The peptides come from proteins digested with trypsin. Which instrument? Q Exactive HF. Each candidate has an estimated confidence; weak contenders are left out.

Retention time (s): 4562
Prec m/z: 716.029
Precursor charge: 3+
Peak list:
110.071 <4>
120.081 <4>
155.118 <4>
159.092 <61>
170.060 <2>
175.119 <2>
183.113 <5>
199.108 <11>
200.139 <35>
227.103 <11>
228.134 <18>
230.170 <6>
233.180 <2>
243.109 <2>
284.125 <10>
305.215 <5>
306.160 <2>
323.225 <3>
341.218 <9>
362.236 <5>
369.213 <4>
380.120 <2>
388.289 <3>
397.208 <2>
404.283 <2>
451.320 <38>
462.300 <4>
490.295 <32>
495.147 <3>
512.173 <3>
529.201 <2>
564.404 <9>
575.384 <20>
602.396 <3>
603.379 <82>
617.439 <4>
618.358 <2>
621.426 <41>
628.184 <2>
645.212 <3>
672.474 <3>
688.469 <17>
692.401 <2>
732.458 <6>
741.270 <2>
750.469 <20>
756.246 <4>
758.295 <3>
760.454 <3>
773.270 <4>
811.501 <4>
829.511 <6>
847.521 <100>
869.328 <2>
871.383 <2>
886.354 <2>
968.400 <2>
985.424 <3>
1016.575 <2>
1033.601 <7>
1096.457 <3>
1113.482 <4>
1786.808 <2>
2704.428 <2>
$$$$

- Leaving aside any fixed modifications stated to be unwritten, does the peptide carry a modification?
  Yes. On the peptide: a TMTpro tag on K16.

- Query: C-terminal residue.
  Lysine [K].

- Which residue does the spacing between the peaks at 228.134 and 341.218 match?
  A residue mass of 113.084, that of leucine or isoleucine (L/I), matches the observed gap of 113.084.

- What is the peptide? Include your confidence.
  NLIDEDGNNQWPEGLK(tmtpro) - secure, 99%

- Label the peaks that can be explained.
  [(847.521, "y5"), (159.092, "imm(W)"), (621.426, "y3"), (451.320, "y1"), (200.139, "a2"), (750.469, "y4"), (228.134, "b2"), (199.108, "int. PE-CO"), (227.103, "int. PE"), (284.125, "int. PEG"), (341.218, "b3"), (564.404, "y2"), (1033.601, "y6"), (829.511, "y5-H2O"), (732.458, "y4-H2O"), (305.215, "cleaved tag"), (1113.482, "b10"), (985.424, "b9"), (1096.457, "b10-NH3"), (1016.575, "y6-NH3"), (243.109, "int. NQ"), (871.383, "b8"), (397.208, "int. PEGL"), (968.400, "b9-NH3")]